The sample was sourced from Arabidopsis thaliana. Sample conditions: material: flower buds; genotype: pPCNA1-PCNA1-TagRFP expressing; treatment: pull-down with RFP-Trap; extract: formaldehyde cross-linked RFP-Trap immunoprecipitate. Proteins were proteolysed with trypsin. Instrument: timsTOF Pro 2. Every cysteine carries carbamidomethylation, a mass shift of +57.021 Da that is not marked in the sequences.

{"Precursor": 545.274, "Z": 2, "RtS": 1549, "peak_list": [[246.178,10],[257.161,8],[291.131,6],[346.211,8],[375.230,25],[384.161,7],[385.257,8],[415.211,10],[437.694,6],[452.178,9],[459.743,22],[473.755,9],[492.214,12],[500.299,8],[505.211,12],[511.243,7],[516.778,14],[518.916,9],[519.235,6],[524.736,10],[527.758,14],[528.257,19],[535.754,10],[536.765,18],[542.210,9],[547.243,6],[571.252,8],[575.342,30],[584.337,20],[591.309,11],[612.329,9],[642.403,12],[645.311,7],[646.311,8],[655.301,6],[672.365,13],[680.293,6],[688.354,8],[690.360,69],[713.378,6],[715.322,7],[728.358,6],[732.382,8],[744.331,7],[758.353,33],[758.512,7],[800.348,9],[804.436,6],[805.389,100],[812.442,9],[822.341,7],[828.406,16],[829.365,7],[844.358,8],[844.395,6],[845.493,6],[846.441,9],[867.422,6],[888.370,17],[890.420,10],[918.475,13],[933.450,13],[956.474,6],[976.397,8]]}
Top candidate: GNLDDSLEVK
Confidence in the match: 0.99
Elemental formula: C45H76N12O19
Theoretical neutral mass: 1088.5350 Da
Intensity explained: 39%
Bonds covered: 6 of 9
Precursor neutral mass: 1088.533 Da
Ions assigned: [(246.178, "y(2)"), (257.161, "a(3)"), (375.230, "y(3)"), (459.743, "y(8)++"), (536.765, "precursor-NH3++"), (575.342, "y(5)"), (672.365, "y(6)-H2O"), (690.360, "y(6)"), (715.322, "b(7)"), (805.389, "y(7)"), (844.358, "b(8)"), (918.475, "y(8)")]